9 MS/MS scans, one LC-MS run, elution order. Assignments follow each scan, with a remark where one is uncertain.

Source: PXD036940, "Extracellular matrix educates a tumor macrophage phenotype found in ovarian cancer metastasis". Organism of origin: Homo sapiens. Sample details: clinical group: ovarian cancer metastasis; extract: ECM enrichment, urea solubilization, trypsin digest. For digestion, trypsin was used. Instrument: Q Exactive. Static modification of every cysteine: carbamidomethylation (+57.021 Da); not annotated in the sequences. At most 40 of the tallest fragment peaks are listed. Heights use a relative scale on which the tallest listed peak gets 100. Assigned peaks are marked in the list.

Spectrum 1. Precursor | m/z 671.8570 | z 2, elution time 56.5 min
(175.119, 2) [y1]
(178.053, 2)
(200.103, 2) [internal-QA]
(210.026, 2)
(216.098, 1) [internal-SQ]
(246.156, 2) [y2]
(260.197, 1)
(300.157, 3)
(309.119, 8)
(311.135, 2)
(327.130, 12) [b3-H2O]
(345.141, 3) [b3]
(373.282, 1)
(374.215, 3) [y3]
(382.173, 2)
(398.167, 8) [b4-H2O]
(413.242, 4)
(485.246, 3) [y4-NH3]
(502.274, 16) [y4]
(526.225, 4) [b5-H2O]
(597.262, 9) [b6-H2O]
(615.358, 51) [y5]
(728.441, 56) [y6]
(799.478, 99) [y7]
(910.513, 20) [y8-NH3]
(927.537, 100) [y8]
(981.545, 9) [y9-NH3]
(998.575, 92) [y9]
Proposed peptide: ESQAQAILQQAR (0.99)
Modifications: none
Theoretical neutral mass: 1341.7001 Da
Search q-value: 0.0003

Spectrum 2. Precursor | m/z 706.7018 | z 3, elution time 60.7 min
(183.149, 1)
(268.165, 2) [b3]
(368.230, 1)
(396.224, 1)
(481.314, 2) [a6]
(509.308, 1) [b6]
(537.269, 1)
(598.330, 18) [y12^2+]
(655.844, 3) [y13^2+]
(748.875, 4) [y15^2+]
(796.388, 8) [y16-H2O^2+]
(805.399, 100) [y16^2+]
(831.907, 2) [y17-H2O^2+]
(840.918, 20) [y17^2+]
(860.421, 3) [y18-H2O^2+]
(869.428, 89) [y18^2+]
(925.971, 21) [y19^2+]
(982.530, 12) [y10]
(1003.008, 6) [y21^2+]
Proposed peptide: LGPLGAP(+15.99)GEDGRP(+15.99)GPP(+15.99)GSIGIR (0.35)

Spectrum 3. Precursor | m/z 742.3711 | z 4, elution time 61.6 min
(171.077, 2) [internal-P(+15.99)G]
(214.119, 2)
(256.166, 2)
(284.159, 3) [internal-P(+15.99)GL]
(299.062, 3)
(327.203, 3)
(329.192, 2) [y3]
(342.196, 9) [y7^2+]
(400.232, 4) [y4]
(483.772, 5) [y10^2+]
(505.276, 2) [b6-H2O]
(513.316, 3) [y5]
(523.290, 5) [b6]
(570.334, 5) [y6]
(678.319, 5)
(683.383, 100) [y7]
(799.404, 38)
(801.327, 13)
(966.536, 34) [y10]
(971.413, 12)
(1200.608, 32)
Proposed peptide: GPTGPIGPP(+15.99)GP(+15.99)AGQP(+15.99)GDKGEGGAP(+15.99)GLP(+15.99)GIAGPR (0.15); GPTGPIGP(+15.99)P(+15.99)GPAGQP(+15.99)GDKGEGGAP(+15.99)GLP(+15.99)GIAGPR (0.15)
The site of the modification is ambiguous.

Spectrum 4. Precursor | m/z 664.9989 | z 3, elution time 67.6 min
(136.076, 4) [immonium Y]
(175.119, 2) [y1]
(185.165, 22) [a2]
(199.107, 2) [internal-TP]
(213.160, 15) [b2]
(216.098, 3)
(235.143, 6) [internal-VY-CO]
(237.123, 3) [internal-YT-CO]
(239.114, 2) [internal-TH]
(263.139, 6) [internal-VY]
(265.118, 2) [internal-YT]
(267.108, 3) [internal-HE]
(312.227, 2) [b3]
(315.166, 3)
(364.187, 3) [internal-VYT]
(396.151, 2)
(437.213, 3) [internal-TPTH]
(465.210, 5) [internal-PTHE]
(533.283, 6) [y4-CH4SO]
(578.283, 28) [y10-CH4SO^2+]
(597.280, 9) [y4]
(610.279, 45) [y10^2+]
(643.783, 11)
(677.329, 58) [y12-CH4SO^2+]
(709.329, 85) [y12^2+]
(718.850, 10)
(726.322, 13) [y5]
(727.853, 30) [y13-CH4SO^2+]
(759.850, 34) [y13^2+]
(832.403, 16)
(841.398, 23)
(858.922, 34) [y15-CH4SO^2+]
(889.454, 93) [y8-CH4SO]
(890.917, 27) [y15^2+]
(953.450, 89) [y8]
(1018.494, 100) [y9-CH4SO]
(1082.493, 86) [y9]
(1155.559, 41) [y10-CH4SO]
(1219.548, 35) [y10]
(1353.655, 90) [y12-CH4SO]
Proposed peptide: LVVYTPTHEGGLEM(+15.99)QFR (0.99)
Modifications: oxidation on M14
Theoretical neutral mass: 1991.9775 Da
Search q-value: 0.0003

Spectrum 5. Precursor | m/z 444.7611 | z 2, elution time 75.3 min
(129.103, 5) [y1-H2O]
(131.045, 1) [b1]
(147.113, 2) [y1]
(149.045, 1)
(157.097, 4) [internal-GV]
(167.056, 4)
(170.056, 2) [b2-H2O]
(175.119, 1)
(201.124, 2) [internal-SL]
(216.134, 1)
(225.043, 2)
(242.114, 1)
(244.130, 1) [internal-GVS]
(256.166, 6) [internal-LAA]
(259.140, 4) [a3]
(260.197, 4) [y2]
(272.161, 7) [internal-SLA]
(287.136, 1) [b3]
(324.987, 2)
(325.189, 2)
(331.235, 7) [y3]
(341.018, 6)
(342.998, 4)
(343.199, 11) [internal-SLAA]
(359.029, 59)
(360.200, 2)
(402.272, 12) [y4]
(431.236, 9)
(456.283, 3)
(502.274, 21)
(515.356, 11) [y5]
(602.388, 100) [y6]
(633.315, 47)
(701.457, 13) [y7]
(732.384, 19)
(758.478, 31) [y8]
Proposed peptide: (+43.01)-SGVSLAALK (0.85)
Modifications: carbamylation on the N-terminus
Theoretical neutral mass: 887.5076 Da
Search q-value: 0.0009

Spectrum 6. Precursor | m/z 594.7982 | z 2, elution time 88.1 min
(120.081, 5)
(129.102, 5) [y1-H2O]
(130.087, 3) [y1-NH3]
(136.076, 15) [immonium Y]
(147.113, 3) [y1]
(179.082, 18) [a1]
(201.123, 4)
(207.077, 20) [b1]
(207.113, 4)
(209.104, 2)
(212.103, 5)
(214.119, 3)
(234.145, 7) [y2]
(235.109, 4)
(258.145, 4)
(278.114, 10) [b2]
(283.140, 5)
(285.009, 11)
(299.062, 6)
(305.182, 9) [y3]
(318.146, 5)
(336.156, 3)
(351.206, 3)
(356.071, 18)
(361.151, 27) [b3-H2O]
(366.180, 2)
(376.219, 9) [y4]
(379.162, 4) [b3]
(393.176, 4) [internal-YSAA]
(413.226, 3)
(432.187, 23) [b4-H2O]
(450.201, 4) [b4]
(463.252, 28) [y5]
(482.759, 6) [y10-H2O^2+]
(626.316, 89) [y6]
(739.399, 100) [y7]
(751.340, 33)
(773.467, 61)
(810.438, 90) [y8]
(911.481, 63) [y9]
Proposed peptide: (+43.01)-YATALYSAASK (0.90)
Modifications: carbamylation on the N-terminus
Theoretical neutral mass: 1187.5823 Da
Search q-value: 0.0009

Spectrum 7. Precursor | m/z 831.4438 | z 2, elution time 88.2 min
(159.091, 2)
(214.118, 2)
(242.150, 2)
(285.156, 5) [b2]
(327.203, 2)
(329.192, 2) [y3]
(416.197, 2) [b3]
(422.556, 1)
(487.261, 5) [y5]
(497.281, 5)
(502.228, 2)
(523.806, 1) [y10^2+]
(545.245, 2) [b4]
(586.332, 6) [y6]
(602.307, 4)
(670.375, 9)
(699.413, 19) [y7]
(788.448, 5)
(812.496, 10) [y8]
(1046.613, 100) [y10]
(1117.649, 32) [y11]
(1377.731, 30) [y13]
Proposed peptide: (+43.01)-LQMEAPHIIVGTPGR (0.85)
Modifications: carbamylation on the N-terminus
Theoretical neutral mass: 1660.8719 Da
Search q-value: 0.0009

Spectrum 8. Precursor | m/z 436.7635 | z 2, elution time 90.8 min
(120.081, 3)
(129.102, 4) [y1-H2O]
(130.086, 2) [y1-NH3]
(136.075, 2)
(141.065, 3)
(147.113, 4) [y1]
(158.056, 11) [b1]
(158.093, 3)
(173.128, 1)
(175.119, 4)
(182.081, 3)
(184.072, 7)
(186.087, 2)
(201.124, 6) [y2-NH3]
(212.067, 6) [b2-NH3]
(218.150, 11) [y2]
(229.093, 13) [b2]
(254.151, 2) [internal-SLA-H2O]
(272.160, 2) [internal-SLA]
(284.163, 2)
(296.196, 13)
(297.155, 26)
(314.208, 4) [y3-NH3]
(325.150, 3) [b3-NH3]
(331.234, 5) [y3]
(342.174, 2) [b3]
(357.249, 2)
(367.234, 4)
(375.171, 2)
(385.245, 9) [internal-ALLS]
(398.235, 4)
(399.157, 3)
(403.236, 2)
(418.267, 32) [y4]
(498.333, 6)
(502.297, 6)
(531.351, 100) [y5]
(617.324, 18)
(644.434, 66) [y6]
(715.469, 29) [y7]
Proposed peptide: (+43.01)-NALLSLAK (0.80)

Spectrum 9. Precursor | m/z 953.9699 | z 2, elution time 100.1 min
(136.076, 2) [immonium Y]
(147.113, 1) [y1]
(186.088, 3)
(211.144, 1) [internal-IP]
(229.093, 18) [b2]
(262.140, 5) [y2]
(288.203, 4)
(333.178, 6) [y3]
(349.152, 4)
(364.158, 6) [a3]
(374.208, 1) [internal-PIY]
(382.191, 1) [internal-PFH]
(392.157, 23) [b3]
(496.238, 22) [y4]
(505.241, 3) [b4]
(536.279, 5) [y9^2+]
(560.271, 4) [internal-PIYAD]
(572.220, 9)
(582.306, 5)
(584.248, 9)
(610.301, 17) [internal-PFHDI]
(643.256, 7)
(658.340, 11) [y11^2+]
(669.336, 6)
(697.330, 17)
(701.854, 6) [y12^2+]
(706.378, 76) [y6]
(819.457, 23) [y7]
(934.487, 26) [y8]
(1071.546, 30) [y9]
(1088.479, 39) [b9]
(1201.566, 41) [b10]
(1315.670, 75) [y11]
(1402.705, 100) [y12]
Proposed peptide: (+43.01)-GQYISPFHDIPIYADK (0.85)
Modifications: carbamylation on the N-terminus
Theoretical neutral mass: 1905.9261 Da
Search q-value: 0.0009